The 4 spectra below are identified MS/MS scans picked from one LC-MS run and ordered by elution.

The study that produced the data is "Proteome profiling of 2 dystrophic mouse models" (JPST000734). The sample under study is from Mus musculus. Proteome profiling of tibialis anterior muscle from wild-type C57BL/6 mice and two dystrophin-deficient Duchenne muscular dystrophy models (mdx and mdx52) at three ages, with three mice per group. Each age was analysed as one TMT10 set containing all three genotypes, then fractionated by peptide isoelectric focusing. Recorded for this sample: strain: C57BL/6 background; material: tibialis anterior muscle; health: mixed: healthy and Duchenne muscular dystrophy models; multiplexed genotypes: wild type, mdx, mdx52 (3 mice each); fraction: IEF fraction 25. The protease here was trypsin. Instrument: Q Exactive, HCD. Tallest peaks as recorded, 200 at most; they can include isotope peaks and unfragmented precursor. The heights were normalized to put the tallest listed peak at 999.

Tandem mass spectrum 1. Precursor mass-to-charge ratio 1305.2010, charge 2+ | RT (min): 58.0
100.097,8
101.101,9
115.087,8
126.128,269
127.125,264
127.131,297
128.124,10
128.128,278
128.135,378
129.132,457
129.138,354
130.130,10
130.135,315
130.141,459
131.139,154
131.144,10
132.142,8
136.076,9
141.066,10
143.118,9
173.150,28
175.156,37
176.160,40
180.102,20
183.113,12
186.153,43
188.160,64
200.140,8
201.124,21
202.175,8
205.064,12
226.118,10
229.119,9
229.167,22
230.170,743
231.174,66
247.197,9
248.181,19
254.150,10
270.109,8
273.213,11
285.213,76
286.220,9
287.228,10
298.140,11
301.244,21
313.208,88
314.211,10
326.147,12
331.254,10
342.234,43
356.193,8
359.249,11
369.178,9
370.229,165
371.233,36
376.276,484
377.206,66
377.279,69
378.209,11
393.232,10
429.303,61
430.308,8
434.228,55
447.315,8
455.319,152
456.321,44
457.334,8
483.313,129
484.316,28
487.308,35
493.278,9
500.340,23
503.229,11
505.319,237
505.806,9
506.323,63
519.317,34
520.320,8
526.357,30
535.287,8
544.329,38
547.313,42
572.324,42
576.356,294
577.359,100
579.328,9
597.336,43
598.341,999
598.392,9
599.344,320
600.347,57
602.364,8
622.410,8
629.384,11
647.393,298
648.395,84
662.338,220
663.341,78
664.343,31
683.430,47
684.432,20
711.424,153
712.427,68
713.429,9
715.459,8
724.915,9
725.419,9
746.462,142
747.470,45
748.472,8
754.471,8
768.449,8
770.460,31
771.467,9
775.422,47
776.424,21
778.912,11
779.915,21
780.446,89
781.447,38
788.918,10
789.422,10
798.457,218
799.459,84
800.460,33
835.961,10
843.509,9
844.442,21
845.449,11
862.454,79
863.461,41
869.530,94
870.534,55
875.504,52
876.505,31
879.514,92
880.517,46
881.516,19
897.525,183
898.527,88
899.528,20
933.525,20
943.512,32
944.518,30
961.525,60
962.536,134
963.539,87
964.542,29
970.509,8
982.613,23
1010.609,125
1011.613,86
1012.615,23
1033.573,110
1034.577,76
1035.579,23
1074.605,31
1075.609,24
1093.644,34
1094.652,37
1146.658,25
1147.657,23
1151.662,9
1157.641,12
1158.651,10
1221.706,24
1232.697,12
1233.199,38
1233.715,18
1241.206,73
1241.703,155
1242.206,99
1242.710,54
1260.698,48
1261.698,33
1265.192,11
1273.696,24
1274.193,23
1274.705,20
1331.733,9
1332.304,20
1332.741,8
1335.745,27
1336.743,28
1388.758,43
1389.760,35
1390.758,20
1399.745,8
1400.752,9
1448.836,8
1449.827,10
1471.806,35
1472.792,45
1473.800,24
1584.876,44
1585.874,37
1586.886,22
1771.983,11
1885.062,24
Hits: {"(tmt)-M(ox)GIDISVLM(ox)GANIASEVAAEK(tmt)": "99%"}
Mass error: +0.6 ppm
Peak identities:
  376.276 y1 +K(tmt)
  505.319 y2 +E
  576.356 y3 +A
  647.393 y4 +A
  746.462 y5 +V
  875.504 y6 +E
  962.536 y7 +S
  1033.573 y8 +A
  1146.658 y9 +I
  1260.698 y10 +N
  1331.733 y11 +A
  1388.758 y12 +G
  377.206 b1 +(tmt)-M(ox)
  434.228 b2 +G
  547.313 b3 +I
  662.338 b4 +D
  775.422 b5 +I
  862.454 b6 +S
  961.525 b7 +V
  1074.605 b8 +L
  359.249 y1-NH3
  487.308 y2-H2O
  629.384 y4-H2O
  1471.806 y13-CH4SO
  1584.876 y14-CH4SO
  370.229 b2-CH4SO
  483.313 b3-CH4SO
  598.341 b4-CH4SO
  711.424 b5-CH4SO
  798.457 b6-CH4SO
  844.442 b6-H2O
  897.525 b7-CH4SO
  943.512 b7-H2O
  1010.609 b8-CH4SO
  1157.641 b9-CH4SO
  1399.745 b12-CH4SO
  519.317 a3
  933.525 a7
  356.193 internal GANI
  230.170 whole tag
  126.128 tag reporter
  127.125 tag reporter
  127.131 tag reporter
  128.124 tag reporter
  128.128 tag reporter
  128.135 tag reporter
  129.132 tag reporter
  129.138 tag reporter
  130.130 tag reporter
  130.135 tag reporter
  130.141 tag reporter
  131.139 tag reporter
  131.144 tag reporter
  132.142 tag reporter isotope
  231.174 whole tag isotope
  371.233 b2-CH4SO isotope
  377.279 y1 isotope
  378.209 b1 isotope
  484.316 b3-CH4SO isotope
  506.323 y2 isotope
  520.320 a3 isotope
  577.359 y3 isotope
  599.344 b4-CH4SO isotope
  600.347 b4-CH4SO 2nd isotope
  648.395 y4 isotope
  663.341 b4 isotope
  664.343 b4 2nd isotope
  712.427 b5-CH4SO isotope
  713.429 b5-CH4SO 2nd isotope
  747.470 y5 isotope
  748.472 y5 2nd isotope
  776.424 b5 isotope
  799.459 b6-CH4SO isotope
  800.460 b6-CH4SO 2nd isotope
  845.449 b6-H2O isotope
  863.461 b6 isotope
  876.505 y6 isotope
  898.527 b7-CH4SO isotope
  899.528 b7-CH4SO 2nd isotope
  944.518 b7-H2O isotope
  963.539 y7 isotope
  964.542 y7 2nd isotope
  1011.613 b8-CH4SO isotope
  1012.615 b8-CH4SO 2nd isotope
  1034.577 y8 isotope
  1035.579 y8 2nd isotope
  1075.609 b8 isotope
  1147.657 y9 isotope
  1158.651 b9-CH4SO isotope
  1261.698 y10 isotope
  1332.741 y11 isotope
  1389.760 y12 isotope
  1390.758 y12 2nd isotope
  1400.752 b12-CH4SO isotope
  1585.874 y14-CH4SO isotope
  1586.886 y14-CH4SO 2nd isotope

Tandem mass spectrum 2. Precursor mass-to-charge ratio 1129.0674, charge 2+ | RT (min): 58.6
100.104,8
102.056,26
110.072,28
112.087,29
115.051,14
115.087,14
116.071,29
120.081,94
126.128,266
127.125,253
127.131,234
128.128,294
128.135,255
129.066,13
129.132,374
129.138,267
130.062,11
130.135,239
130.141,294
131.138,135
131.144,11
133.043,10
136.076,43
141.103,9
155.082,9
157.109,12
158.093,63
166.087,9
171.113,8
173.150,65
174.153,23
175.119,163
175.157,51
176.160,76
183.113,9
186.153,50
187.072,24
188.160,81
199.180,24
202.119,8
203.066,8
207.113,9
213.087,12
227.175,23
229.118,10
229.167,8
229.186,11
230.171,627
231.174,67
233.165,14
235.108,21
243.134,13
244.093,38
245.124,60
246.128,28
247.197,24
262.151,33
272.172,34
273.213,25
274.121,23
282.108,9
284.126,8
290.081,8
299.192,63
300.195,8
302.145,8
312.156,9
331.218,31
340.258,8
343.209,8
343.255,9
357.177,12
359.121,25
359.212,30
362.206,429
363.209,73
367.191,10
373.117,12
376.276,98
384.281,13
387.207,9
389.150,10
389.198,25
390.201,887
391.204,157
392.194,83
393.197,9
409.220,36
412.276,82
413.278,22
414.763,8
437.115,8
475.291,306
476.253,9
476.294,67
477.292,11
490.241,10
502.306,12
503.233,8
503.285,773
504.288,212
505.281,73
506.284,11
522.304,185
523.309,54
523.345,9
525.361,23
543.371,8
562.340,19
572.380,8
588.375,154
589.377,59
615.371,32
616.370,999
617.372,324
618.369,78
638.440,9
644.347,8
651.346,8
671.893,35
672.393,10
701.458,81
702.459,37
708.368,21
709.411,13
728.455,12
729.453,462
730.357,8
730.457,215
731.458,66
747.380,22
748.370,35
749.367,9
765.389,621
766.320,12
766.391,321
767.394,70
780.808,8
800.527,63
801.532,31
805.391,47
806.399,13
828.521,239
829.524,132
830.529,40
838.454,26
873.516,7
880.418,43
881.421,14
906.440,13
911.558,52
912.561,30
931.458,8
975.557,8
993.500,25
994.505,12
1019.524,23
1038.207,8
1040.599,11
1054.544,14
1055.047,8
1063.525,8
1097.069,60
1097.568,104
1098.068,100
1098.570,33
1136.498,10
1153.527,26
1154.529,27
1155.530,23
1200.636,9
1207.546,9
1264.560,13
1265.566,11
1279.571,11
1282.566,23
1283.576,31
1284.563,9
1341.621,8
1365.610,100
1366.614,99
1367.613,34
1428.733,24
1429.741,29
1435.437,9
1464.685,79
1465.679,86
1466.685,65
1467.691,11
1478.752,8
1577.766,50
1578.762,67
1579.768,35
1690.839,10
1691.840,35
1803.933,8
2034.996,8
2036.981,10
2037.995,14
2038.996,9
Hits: {"(tmt)-C(cam)LLIVM(ox)EC(cam)LDGGELFSR": "99%"}
Mass error: +2.1 ppm
Peak identities:
  175.119 y1 +R
  262.151 y2 +S
  409.220 y3 +F
  522.304 y4 +L
  651.346 y5 +E
  708.368 y6 +G
  765.389 y7 +G
  880.418 y8 +D
  993.500 y9 +L
  1153.527 y10 +C(cam)
  1282.566 y11 +E
  390.201 b1 +(tmt)-C(cam)
  503.285 b2 +L
  616.370 b3 +L
  729.453 b4 +I
  828.521 b5 +V
  975.557 b6 +M(ox)
  157.109 y1-H2O
  158.093 y1-NH3
  245.124 y2-NH3
  392.194 y3-NH3
  505.281 y4-NH3
  747.380 y7-H2O
  748.370 y7-NH3
  1136.498 y10-NH3
  1264.560 y11-H2O
  1365.610 y12-CH4SO
  1464.685 y13-CH4SO
  1577.766 y14-CH4SO
  1690.839 y15-CH4SO
  1803.933 y16-CH4SO
  911.558 b6-CH4SO
  1040.599 b7-CH4SO
  1200.636 b8-CH4SO
  362.206 a1
  475.291 a2
  588.375 a3
  701.458 a4
  800.527 a5
  1097.069 prec-CH4SO++
  115.051 internal GG
  187.072 internal GE
  199.180 internal LL-CO
  207.113 internal FS-CO
  227.175 internal LL
  229.118 internal LD
  235.108 internal FS
  243.134 internal EL
  244.093 internal GGE
  246.128 internal C(cam)L-CO
  274.121 internal C(cam)L
  290.081 internal EC(cam)
  340.258 internal LLI
  357.177 internal GGEL
  359.121 internal DGGE
  389.150 internal C(cam)LD
  437.115 internal M(ox)EC(cam)
  102.056 Imm-E
  112.087 Imm-R-NH3
  120.081 Imm-F
  133.043 Imm-C(cam)
  230.171 whole tag
  126.128 tag reporter
  127.125 tag reporter
  127.131 tag reporter
  128.128 tag reporter
  128.135 tag reporter
  129.132 tag reporter
  129.138 tag reporter
  130.135 tag reporter
  130.141 tag reporter
  131.138 tag reporter
  131.144 tag reporter
  231.174 whole tag isotope
  363.209 a1 isotope
  391.204 b1 isotope
  393.197 y3-NH3 isotope
  476.294 a2 isotope
  504.288 b2 isotope
  506.284 y4-NH3 isotope
  523.309 y4 isotope
  589.377 a3 isotope
  617.372 b3 isotope
  702.459 a4 isotope
  730.457 b4 isotope
  731.458 b4 2nd isotope
  749.367 y7-NH3 isotope
  766.391 y7 isotope
  767.394 y7 2nd isotope
  801.532 a5 isotope
  829.524 b5 isotope
  830.529 b5 2nd isotope
  881.421 y8 isotope
  912.561 b6-CH4SO isotope
  994.505 y9 isotope
  1097.568 prec-CH4SO++ isotope
  1098.068 prec-CH4SO++ 2nd isotope
  1098.570 prec-CH4SO++ 3rd isotope
  1154.529 y10 isotope
  1155.530 y10 2nd isotope
  1265.566 y11-H2O isotope
  1283.576 y11 isotope
  1366.614 y12-CH4SO isotope
  1367.613 y12-CH4SO 2nd isotope
  1465.679 y13-CH4SO isotope
  1466.685 y13-CH4SO 2nd isotope
  1467.691 y13-CH4SO 3rd isotope
  1578.762 y14-CH4SO isotope
  1579.768 y14-CH4SO 2nd isotope

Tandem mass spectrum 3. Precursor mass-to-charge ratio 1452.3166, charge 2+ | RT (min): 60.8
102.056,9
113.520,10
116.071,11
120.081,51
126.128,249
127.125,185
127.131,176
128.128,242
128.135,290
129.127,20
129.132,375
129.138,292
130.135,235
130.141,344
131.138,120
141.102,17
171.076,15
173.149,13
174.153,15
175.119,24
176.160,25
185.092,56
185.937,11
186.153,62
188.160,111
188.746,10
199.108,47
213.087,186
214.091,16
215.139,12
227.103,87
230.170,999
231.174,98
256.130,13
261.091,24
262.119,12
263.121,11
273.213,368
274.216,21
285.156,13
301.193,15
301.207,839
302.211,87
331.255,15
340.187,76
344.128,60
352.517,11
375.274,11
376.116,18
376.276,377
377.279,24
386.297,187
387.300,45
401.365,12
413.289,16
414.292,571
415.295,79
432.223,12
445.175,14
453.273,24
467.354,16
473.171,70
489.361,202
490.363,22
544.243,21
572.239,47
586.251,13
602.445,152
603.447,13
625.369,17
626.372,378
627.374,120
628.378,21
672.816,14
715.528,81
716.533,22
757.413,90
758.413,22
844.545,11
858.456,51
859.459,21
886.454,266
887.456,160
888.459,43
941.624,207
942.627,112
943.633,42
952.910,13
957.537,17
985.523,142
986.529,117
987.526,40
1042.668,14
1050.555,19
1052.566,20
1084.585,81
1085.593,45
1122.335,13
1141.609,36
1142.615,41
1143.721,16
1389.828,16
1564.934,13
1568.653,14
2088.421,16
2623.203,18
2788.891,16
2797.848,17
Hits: {"(tmt)-ALPDMEVVGLNFSSATTPELLLK(tmt)": "99%"}
Mass error: +1.9 ppm
Peak identities:
  376.276 y1 +K(tmt)
  489.361 y2 +L
  602.445 y3 +L
  715.528 y4 +L
  941.624 y6 +PE
  1042.668 y7 +T
  1143.721 y8 +T
  301.207 b1 +(tmt)-A
  414.292 b2 +L
  626.372 b4 +PD
  757.413 b5 +M
  886.454 b6 +E
  985.523 b7 +V
  1084.585 b8 +V
  1141.609 b9 +G
  273.213 a1
  386.297 a2
  858.456 a6
  185.092 internal PD-CO
  199.108 internal TP
  213.087 internal PD
  227.103 internal PE
  261.091 internal ME
  262.119 internal NF
  285.156 internal GLN
  340.187 internal PEL
  344.128 internal PDM
  376.116 internal DME
  432.223 internal GLNF
  453.273 internal PELL
  473.171 internal PDME
  572.239 internal PDMEV
  102.056 Imm-E
  120.081 Imm-F
  230.170 whole tag
  126.128 tag reporter
  127.125 tag reporter
  127.131 tag reporter
  128.128 tag reporter
  128.135 tag reporter
  129.127 tag reporter
  129.132 tag reporter
  129.138 tag reporter
  130.135 tag reporter
  130.141 tag reporter
  131.138 tag reporter
  214.091 internal PD isotope
  231.174 whole tag isotope
  274.216 a1 isotope
  302.211 b1 isotope
  377.279 y1 isotope
  387.300 a2 isotope
  415.295 b2 isotope
  490.363 y2 isotope
  603.447 y3 isotope
  627.374 b4 isotope
  628.378 b4 2nd isotope
  716.533 y4 isotope
  758.413 b5 isotope
  859.459 a6 isotope
  887.456 b6 isotope
  888.459 b6 2nd isotope
  942.627 y6 isotope
  943.633 y6 2nd isotope
  986.529 b7 isotope
  987.526 b7 2nd isotope
  1085.593 b8 isotope
  1142.615 b9 isotope

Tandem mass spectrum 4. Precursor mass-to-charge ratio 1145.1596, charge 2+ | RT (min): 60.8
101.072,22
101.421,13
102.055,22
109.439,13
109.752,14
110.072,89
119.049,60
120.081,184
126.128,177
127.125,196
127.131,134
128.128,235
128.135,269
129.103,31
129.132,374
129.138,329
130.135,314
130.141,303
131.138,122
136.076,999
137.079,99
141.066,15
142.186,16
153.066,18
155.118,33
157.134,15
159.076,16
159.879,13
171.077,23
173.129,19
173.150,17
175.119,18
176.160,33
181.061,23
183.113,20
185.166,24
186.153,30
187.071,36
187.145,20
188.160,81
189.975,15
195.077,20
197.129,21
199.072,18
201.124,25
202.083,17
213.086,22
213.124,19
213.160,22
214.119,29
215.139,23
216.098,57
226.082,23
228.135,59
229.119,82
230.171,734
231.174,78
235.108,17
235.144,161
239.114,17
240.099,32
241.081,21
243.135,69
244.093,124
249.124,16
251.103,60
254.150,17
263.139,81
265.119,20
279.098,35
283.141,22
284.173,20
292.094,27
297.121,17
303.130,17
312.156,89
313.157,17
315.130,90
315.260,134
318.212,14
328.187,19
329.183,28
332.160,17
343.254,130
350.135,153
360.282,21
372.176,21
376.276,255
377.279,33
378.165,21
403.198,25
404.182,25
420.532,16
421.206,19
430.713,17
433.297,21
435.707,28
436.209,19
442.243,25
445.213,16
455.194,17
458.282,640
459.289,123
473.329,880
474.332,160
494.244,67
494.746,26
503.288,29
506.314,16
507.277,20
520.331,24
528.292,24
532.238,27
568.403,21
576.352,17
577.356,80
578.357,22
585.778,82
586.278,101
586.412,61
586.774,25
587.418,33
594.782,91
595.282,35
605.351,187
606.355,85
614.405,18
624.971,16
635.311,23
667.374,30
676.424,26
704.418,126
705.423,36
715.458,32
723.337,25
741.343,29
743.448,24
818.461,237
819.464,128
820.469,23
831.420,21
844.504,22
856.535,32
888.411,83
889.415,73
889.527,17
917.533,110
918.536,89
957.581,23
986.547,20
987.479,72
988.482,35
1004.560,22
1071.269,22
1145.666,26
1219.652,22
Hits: {"(tmt)-IDFVNVSSQLLEELPK(tmt)": "99%"}
Mass error: +0.6 ppm
Peak identities:
  376.276 y1 +K(tmt)
  473.329 y2 +P
  586.412 y3 +L
  715.458 y4 +E
  844.504 y5 +E
  957.581 y6 +L
  343.254 b1 +(tmt)-I
  458.282 b2 +D
  605.351 b3 +F
  704.418 b4 +V
  818.461 b5 +N
  917.533 b6 +V
  1004.560 b7 +S
  1219.652 b9 +SQ
  568.403 y3-H2O
  986.547 b7-H2O
  315.260 a1
  577.356 a3
  676.424 a4
  303.130 internal SSQ
  329.183 internal SQL
  372.176 internal LEE
  101.072 Imm-Q
  102.055 Imm-E
  120.081 Imm-F
  230.171 whole tag
  126.128 tag reporter
  127.125 tag reporter
  127.131 tag reporter
  128.128 tag reporter
  128.135 tag reporter
  129.132 tag reporter
  129.138 tag reporter
  130.135 tag reporter
  130.141 tag reporter
  131.138 tag reporter
  231.174 whole tag isotope
  377.279 y1 isotope
  459.289 b2 isotope
  474.332 y2 isotope
  578.357 a3 isotope
  587.418 y3 isotope
  606.355 b3 isotope
  705.423 b4 isotope
  819.464 b5 isotope
  820.469 b5 2nd isotope
  918.536 b6 isotope